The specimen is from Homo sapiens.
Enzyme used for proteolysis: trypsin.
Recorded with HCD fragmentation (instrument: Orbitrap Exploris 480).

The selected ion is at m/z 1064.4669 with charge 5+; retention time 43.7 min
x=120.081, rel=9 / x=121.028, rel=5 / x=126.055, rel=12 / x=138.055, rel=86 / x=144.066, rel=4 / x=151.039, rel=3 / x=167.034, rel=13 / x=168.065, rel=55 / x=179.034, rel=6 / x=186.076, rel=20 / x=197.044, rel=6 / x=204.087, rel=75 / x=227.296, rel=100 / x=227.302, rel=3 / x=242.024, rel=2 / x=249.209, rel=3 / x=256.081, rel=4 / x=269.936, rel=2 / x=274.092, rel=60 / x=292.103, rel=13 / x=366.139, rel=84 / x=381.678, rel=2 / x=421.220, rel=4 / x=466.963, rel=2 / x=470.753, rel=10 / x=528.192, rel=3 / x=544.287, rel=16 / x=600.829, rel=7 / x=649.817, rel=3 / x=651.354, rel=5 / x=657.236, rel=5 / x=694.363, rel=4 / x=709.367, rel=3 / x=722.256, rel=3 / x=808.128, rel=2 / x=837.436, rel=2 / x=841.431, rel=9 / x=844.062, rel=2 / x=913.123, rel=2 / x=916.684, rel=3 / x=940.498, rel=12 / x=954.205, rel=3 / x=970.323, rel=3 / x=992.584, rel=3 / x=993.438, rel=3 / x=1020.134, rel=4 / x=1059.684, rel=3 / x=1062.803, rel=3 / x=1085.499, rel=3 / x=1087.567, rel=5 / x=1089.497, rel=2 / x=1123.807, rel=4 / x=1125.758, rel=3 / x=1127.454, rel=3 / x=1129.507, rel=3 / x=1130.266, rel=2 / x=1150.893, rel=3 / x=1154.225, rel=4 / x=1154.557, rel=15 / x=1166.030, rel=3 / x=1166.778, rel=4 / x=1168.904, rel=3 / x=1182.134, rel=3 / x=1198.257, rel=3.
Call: RHAELSFVFLTDGVTGNDSLHESAHSM[+15.9949]RK, glycosylated (about 2061 Da of glycan, composition uncertain)
Match probability: 0.90
Observed mass: 5317.298 Da
Ion assignments:
x=120.081, rel=9, label=Imm-F / x=121.028, rel=5, label=? / x=126.055, rel=12, label=? / x=138.055, rel=86, label=HexNAc fragment / x=144.066, rel=4, label=HexNAc fragment / x=151.039, rel=3, label=? / x=167.034, rel=13, label=? / x=168.065, rel=55, label=HexNAc-2H2O / x=179.034, rel=6, label=? / x=186.076, rel=20, label=HexNAc-H2O / x=197.044, rel=6, label=? / x=204.087, rel=75, label=HexNAc / x=227.296, rel=100, label=? / x=227.302, rel=3, label=? / x=242.024, rel=2, label=? / x=249.209, rel=3, label=? / x=256.081, rel=4, label=? / x=269.936, rel=2, label=? / x=274.092, rel=60, label=? / x=292.103, rel=13, label=? / x=366.139, rel=84, label=HexHexNAc / x=381.678, rel=2, label=? / x=421.220, rel=4, label=b7^2 / x=466.963, rel=2, label=? / x=470.753, rel=10, label=b8^2 / x=528.192, rel=3, label=Hex2HexNAc / x=544.287, rel=16, label=b9^2 / x=600.829, rel=7, label=b10^2 / x=649.817, rel=3, label=y11^2 / x=651.354, rel=5, label=b11^2 / x=657.236, rel=5, label=? / x=694.363, rel=4, label=b6 / x=709.367, rel=3, label=? / x=722.256, rel=3, label=? / x=808.128, rel=2, label=? / x=837.436, rel=2, label=b15^2 / x=841.431, rel=9, label=b7 / x=844.062, rel=2, label=? / x=913.123, rel=2, label=? / x=916.684, rel=3, label=Y2^4 / x=940.498, rel=12, label=b8 / x=954.205, rel=3, label=? / x=970.323, rel=3, label=? / x=992.584, rel=3, label=? / x=993.438, rel=3, label=? / x=1020.134, rel=4, label=? / x=1059.684, rel=3, label=? / x=1062.803, rel=3, label=? / x=1085.499, rel=3, label=? / x=1087.567, rel=5, label=b9 / x=1089.497, rel=2, label=? / x=1123.807, rel=4, label=? / x=1125.758, rel=3, label=? / x=1127.454, rel=3, label=? / x=1129.507, rel=3, label=? / x=1130.266, rel=2, label=? / x=1150.893, rel=3, label=? / x=1154.225, rel=4, label=Y1^3 / x=1154.557, rel=15, label=? / x=1166.030, rel=3, label=? / x=1166.778, rel=4, label=? / x=1168.904, rel=3, label=? / x=1182.134, rel=3, label=? / x=1198.257, rel=3, label=?.